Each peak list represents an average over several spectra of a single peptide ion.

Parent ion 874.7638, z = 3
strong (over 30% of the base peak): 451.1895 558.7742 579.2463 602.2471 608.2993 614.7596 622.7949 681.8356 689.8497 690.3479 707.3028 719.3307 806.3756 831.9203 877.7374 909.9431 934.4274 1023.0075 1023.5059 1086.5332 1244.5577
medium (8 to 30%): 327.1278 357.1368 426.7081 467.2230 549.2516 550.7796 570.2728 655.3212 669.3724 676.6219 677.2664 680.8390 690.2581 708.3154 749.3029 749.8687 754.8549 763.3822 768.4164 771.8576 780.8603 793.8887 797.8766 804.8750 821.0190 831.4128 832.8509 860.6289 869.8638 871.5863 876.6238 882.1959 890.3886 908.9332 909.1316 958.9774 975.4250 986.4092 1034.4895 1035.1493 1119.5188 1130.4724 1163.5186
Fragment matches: 327.1278 -> internal-PND | 451.1895 -> y3 | 549.2516 -> y8++ | 579.2463 -> y4 | 602.2471 -> internal-YFYQ | 680.8390 -> b12-H2O++ | 689.8497 -> b12++ | 690.3479 -> b12++ isotope | 707.3028 -> y5 | 708.3154 -> y5 isotope | 763.3822 -> b13++ | 806.3756 -> y6 | 908.9332 -> b15++ | 934.4274 -> y7 | 1086.5332 -> b18++ | 1244.5577 -> y9
Call: LIAHLQNPNDVYFYQVQQM(ox)ER
Confidence: 90%
Alternative assignments: nothing close
Calculated monoisotopic mass: 2621.2697 Da
Order not shown by the fragments: L1-Y12, M19-R21

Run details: Sample: Zea mays. Method used for fragmentation: CID.